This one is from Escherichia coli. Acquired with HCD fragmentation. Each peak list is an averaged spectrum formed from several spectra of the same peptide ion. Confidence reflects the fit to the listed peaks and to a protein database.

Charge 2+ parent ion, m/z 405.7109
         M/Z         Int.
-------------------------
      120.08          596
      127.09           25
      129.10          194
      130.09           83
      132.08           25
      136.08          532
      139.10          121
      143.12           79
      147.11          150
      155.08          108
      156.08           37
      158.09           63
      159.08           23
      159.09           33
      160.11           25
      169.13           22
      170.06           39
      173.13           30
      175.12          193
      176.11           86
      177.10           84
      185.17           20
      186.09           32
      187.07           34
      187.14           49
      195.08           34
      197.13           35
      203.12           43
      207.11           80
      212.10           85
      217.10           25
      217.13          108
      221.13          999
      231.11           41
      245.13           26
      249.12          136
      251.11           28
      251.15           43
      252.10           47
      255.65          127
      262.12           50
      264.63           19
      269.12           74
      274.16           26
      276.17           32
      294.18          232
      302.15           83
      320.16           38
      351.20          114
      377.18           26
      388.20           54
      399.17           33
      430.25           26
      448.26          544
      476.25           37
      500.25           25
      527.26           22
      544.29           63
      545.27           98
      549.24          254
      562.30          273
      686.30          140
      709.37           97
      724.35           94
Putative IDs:
1. TFNPGFK | very high
Modifications: none
Molecular formula: C39H55N9O10
Cleavages seen: 5 of 6
Protein's organism: Escherichia coli
Order not fixed by the main ion series: G5-F6
Annotated peaks: 120.08 is imm(F); 127.09 is internal PG-CO; 129.10 is y1-H2O+; 130.09 is y1-NH3+; 147.11 is y1+; 155.08 is internal PG; 212.10 is internal NP; 221.13 is a2+; 231.11 is b2-H2O+; 249.12 is b2+; 262.12 is internal FN; 269.12 is internal NPG; 276.17 is y2-H2O+; 302.15 is internal PGF; 351.20 is y3+; 430.25 is y4-H2O+; 448.26 is y4+; 545.27 is y5-NH3+; 562.30 is y5+; 709.37 is y6+